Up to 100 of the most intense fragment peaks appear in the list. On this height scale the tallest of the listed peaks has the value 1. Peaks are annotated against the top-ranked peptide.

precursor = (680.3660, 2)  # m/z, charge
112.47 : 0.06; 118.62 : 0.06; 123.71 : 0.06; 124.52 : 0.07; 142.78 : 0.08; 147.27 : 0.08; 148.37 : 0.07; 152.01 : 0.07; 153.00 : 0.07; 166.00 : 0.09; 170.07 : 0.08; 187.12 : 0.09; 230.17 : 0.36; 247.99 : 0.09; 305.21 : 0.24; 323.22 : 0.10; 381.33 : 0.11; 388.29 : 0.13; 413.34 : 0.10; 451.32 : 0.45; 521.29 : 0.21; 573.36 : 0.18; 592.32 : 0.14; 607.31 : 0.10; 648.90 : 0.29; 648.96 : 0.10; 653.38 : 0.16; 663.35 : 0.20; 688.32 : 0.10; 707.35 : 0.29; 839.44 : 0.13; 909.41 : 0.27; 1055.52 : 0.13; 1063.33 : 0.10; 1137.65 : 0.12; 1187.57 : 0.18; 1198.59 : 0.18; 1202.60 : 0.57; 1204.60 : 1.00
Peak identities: 451.32 (y1) | 653.38 (y3) | 839.44 (y5) | 521.29 (b2) | 592.32 (b3) | 707.35 (b4) | 909.41 (b6) | 305.21 (cleaved tag)
Putative IDs:
1. (tmtpro)-SEADSDK(tmtpro), 80%
2. something else, 20%
Precursor neutral mass: 1358.717 Da

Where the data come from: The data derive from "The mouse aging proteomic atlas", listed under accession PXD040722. Organism of origin: Mus musculus. Experimental condition: strain: C57BL/6J; genotype: wild type; mixed in run: ages 6, 15, 24 and 30 months. Protein cleavage by trypsin. Instrument: Orbitrap Fusion Lumos.